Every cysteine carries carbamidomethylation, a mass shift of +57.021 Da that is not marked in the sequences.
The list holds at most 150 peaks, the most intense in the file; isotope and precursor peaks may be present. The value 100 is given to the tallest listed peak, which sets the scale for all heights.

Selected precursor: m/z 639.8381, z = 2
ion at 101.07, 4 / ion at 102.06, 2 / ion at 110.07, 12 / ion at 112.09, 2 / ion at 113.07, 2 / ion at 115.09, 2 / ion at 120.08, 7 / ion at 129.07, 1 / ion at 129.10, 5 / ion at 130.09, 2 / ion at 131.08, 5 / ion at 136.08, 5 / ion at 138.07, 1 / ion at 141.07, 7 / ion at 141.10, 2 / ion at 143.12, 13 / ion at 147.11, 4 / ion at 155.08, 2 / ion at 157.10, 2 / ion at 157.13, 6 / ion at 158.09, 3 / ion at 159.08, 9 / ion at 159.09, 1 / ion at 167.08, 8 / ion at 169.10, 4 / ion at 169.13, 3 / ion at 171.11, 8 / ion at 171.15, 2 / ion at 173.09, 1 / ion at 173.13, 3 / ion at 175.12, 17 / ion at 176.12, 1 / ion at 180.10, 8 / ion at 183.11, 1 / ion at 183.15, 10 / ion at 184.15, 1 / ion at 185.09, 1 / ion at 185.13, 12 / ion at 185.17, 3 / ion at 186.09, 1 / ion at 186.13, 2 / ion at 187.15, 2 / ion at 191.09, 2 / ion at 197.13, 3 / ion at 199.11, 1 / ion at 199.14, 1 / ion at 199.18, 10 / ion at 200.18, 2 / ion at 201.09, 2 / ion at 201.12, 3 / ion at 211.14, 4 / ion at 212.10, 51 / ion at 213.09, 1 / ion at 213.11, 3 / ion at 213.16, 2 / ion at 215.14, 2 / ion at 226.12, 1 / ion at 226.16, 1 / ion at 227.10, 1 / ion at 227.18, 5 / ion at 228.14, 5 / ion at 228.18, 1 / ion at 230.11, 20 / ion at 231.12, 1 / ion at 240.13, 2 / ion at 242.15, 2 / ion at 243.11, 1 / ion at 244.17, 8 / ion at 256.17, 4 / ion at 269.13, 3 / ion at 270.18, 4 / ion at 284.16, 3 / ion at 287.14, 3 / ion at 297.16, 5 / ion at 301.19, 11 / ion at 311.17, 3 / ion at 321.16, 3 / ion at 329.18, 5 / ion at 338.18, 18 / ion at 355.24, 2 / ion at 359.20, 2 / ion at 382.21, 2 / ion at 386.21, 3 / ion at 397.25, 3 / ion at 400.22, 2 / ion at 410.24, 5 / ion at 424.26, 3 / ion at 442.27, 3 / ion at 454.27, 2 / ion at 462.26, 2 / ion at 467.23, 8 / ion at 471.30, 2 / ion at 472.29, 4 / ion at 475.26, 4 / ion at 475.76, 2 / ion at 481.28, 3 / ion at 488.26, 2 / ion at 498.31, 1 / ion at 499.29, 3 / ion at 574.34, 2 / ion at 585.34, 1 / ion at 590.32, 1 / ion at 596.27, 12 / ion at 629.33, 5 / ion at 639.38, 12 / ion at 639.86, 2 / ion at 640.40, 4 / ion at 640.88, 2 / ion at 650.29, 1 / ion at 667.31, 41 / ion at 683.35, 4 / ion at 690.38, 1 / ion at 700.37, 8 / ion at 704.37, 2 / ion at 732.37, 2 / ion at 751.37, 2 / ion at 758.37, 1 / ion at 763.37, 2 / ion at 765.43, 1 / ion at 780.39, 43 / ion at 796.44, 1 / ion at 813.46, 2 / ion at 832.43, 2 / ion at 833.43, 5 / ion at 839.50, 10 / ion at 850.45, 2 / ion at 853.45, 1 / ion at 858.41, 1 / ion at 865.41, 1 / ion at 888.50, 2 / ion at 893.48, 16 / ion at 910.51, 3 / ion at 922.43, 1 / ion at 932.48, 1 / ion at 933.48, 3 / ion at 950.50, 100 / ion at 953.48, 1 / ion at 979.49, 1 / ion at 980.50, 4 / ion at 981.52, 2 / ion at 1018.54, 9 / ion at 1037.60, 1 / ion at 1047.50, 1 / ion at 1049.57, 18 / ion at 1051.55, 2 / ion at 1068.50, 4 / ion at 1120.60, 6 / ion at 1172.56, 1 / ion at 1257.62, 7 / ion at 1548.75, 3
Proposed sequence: ASAVGLLAEEYR
Conf.: confident
Modified residues: none; Elemental formula: C56H91N15O19; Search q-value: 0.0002; Protein: PhoH-like protein (ybeZ1, A0ABY3Z0P5); Precursor neutral mass: 1277.662 Da
Fragment matches: 102.06: Imm-E, 112.09: Imm-R-NH3, 129.10: VG-CO internal, 131.08: a2, 136.08: Imm-Y, 141.07: b2-H2O, 143.12: AV-CO internal, 157.10: VG internal, 157.13: LA-CO internal, 158.09: y1-NH3, 159.08: b2, 171.11: AV internal, 173.09: AE-CO internal, 175.12: y1, 176.12: y1 iso1, 185.13: LA internal, 199.18: LL-CO internal, 200.18: LL-CO internal iso1, 201.09: AE internal, 212.10: b3-H2O, 213.11: b3-H2O iso1, 227.18: LL internal, 228.14: AVG internal, 228.18: LL internal iso1, 230.11: b3, 231.12: b3 iso1, 270.18: VGL internal, 301.19: a4, 311.17: b4-H2O, 321.16: y2-NH3, 329.18: b4, 338.18: y2, 355.24: GLLA internal, 386.21: b5, 467.23: y3, 471.30: a6, 475.76: y8^2+, 481.28: b6-H2O, 499.29: b6, 596.27: y4, 650.29: y5-NH3, 667.31: y5, 763.37: y6-NH3, 780.39: y6, 893.48: y7, 932.48: y8-H2O, 933.48: y8-NH3, 950.50: y8, 1049.57: y9, 1120.60: y10

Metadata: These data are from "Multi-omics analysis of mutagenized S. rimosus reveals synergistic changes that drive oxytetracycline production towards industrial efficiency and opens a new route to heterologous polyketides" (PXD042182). Sample origin: Streptomyces rimosus subsp. rimosus. The sample: material: cells. The peptides result from digestion with trypsin. Run on Q Exactive HF. Fragments with a clear isotope pattern were recalculated as singly charged ions.